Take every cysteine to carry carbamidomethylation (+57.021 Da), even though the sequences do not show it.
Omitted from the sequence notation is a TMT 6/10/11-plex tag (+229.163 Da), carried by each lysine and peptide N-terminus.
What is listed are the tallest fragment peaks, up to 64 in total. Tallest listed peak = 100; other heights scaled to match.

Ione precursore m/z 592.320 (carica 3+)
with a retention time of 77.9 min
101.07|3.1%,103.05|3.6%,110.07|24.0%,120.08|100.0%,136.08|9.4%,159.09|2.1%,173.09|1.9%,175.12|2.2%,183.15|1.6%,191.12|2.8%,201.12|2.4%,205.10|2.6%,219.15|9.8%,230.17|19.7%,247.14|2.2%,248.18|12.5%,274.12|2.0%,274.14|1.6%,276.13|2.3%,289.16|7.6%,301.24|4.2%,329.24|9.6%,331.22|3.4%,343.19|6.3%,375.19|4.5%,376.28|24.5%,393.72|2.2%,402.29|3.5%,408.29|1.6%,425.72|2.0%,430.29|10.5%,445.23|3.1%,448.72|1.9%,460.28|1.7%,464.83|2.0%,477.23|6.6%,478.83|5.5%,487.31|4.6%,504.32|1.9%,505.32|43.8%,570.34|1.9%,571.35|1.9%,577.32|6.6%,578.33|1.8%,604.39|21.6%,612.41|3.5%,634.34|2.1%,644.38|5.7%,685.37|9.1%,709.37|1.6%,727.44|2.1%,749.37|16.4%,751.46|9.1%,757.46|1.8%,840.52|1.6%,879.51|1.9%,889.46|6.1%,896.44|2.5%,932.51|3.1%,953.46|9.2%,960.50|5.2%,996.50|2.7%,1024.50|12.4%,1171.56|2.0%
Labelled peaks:
376.28  y1
505.32  y2
604.39  y3
751.46  y4
879.51  y6
331.22  b1
430.29  b2
577.32  b3
634.34  b4
749.37  b5
896.44  b6
953.46  b7
1024.50  b8
1171.56  b9
487.31  y2-H2O
685.37  b5-CH4SO
889.46  b7-CH4SO
960.50  b8-CH4SO
402.29  a2
996.50  a8
205.10  internal FG
219.15  internal FV-CO
247.14  internal FV
276.13  internal FGA
120.08  immonium F
230.17  cleaved tag
Rank 1: TVM(+15.99)GDFGAFVEK
Probability correct: 99%
Mods: oxidation on M3; Formula: C75[13C]8H129N15[15N]2O23S; Calculated mass: 1773.9377 Da; Share of listed intensity explained: 68%; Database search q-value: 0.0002; Protein: Albumin (ALB, P49822); Position in protein: 570-581; Species: Canis lupus; Neutral mass: 1773.938 Da

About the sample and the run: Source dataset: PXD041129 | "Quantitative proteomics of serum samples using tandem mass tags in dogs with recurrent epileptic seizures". This one is from Canis lupus. Digestion enzyme: trypsin. Instrument = Q Exactive.